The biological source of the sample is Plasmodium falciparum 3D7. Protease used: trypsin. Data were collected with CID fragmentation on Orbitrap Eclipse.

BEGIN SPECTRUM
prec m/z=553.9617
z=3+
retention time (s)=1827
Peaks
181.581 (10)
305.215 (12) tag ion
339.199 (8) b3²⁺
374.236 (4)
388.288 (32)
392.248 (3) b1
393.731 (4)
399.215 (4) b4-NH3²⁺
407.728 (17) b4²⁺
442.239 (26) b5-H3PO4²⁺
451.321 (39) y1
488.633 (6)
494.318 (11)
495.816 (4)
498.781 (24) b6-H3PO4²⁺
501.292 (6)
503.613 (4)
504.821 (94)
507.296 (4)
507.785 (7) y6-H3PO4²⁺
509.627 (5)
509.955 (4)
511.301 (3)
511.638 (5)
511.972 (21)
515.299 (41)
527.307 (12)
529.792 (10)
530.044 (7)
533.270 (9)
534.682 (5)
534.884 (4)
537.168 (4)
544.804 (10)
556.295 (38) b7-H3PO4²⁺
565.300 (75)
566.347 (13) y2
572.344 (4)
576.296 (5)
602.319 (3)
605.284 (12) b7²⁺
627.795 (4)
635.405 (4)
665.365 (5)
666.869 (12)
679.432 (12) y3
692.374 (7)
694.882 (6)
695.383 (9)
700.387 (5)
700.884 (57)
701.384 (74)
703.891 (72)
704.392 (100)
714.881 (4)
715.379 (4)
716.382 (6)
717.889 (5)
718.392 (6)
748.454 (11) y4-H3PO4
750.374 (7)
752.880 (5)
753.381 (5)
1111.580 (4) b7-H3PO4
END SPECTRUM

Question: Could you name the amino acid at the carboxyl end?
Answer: Lysine, K.

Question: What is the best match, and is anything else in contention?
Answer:
1. (tmtpro)-SREHS(ph)LDK(tmtpro), very high, 99%

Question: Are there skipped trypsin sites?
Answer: The chain stayed uncut after R2, which makes 1.

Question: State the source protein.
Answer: Allantoicase domain-containing protein (PF3D7_0729100, C0H4Q1), residues 47 to 54.

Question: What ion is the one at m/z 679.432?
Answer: Ion y3 is the peak at m/z 679.432: the last 3 residues (LDK), charge 1+.

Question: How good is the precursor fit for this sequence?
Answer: The mass error is -0.3 ppm, as the calculated m/z is 553.9619.